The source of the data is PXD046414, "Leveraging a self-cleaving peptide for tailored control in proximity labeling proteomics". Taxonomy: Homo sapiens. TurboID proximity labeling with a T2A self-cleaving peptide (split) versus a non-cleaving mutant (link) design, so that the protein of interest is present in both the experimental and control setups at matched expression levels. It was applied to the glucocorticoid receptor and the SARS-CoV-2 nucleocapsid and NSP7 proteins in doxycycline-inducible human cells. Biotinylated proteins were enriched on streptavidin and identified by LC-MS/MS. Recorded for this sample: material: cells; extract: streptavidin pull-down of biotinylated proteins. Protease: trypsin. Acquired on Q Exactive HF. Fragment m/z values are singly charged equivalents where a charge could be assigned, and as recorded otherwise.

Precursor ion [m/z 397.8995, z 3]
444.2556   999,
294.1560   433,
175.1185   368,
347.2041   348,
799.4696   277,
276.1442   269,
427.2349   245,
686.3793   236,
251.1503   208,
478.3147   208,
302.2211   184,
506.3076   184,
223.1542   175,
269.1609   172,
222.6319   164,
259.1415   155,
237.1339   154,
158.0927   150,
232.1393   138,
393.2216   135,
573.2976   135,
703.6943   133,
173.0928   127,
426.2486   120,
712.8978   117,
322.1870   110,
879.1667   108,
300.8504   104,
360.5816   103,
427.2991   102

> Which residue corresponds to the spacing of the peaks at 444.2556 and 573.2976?
gap=129.0420; residue=glutamate (E); residue mass=129.0426

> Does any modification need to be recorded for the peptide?
None.

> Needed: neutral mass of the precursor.
1190.677 Da, from (m/z − 1.00728) × 3.

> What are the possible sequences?
VGVHLLEPATR (95%)

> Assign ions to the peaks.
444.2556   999 [y4],
294.1560   433 [internal-GVH],
175.1185   368 [y1],
347.2041   348 [y3],
799.4696   277 [y7],
276.1442   269 [unknown],
427.2349   245 [y4-17],
686.3793   236 [y6],
251.1503   208 [internal-HL],
478.3147   208 [a5],
302.2211   184 [unknown],
506.3076   184 [b5],
223.1542   175 [internal-HL-28],
269.1609   172 [unknown],
222.6319   164 [y4^2],
259.1415   155 [y2-17],
237.1339   154 [internal-VH],
158.0927   150 [y1-17],
232.1393   138 [unknown],
393.2216   135 [b4],
573.2976   135 [y5],
703.6943   133 [unknown],
173.0928   127 [internal-AT],
426.2486   120 [y4-18],
712.8978   117 [unknown],
322.1870   110 [unknown],
879.1667   108 [unknown],
300.8504   104 [unknown],
360.5816   103 [unknown],
427.2991   102 [unknown]

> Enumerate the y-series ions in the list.
y1, y3, y4, y5, y6 and y7.

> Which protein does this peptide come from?
Proline-rich protein 12 (PRR12, Q9ULL5), residues 819 to 829.

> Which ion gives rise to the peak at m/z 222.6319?
m/z 222.6319 is y4^2: the last 4 residues (PATR), charge 2+.